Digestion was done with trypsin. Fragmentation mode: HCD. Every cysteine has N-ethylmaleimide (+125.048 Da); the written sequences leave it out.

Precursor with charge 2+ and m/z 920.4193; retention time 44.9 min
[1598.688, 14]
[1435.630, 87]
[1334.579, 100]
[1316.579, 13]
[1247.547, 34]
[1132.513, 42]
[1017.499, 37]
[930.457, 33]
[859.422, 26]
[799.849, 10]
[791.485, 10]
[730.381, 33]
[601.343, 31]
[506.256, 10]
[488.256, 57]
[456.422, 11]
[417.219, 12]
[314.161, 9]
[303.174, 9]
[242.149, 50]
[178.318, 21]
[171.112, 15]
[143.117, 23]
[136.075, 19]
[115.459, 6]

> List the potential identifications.
GLAYTSDDSAEEIANQR (prob. 99%)

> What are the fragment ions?
y2 (303.174); y3 (417.219); y4 (488.256); y5 (601.343); y6 (730.381); y7 (859.422); y8 (930.457); y9 (1017.499); y10 (1132.513); y11 (1247.547); y12 (1334.579); y13 (1435.630); y14 (1598.688); y14 2+ (799.849); b2 (171.112); b3 (242.149); b5 (506.256); y12-H2O (1316.579); a2 (143.117); Imm-Y (136.075)

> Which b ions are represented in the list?
b2, b3 and b5.

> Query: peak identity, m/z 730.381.
The signal at m/z 730.381 corresponds to y6, namely the last 6 residues (EIANQR), charge 1+.

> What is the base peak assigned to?
The ion y12 gives the peak at m/z 1334.579; it corresponds to the last 12 residues (SDDSAEEIANQR), charge 1+.

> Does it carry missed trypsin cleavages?
The peptide contains none.